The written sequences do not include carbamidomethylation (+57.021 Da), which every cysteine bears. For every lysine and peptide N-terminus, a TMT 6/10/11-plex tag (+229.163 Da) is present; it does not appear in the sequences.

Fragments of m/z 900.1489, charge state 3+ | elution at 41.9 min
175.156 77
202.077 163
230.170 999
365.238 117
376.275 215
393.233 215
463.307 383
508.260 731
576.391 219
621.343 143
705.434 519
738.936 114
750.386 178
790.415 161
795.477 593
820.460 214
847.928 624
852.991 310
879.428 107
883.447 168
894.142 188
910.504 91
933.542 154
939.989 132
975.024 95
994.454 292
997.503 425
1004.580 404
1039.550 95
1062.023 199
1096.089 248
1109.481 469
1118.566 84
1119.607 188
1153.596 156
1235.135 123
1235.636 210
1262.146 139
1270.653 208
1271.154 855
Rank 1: YDIEEDDLKDALDEISK 99%
Modified residues: only the fixed ones
Elemental formula: C110[13C]12H195N22[15N]3O42
Monoisotopic mass: 2697.4205 Da
Precursor mass error: +1.6 ppm
Intensity explained: 84%
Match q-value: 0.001
Precursor neutral mass: 2697.425 Da
Order not shown by the fragments: none
Annotation: y1 = 376.275, y2 = 463.307, y3 = 576.391, y4 = 705.434, y5 = 820.460, y6 = 933.542, y7 = 1004.580, y8 = 1119.607, y9²⁺ = 738.936, y10²⁺ = 795.477, y11²⁺ = 852.991, y12²⁺ = 910.504, y13²⁺ = 975.024, y14²⁺ = 1039.550, y15²⁺ = 1096.089, y16²⁺ = 1153.596, b1 = 393.233, b2 = 508.260, b3 = 621.343, b4 = 750.386, b5 = 879.428, b6 = 994.454, b7 = 1109.481, b9²⁺ = 790.415, b10²⁺ = 847.928, b11²⁺ = 883.447, b12²⁺ = 939.989, b13²⁺ = 997.503, b14²⁺ = 1062.023, b15²⁺ = 1118.566, a1 = 365.238, prec-H2O³⁺ = 894.142, intact tag = 230.170

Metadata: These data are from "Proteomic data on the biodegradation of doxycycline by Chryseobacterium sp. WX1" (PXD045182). The sample derives from Chryseobacterium sp. P567. The sample: strain: WX1; material: cells; time: 24 h; medium: doxycycline degradation medium. Protein digestion was performed with trypsin. The instrument was Orbitrap Exploris 480, and the fragmentation method was HCD.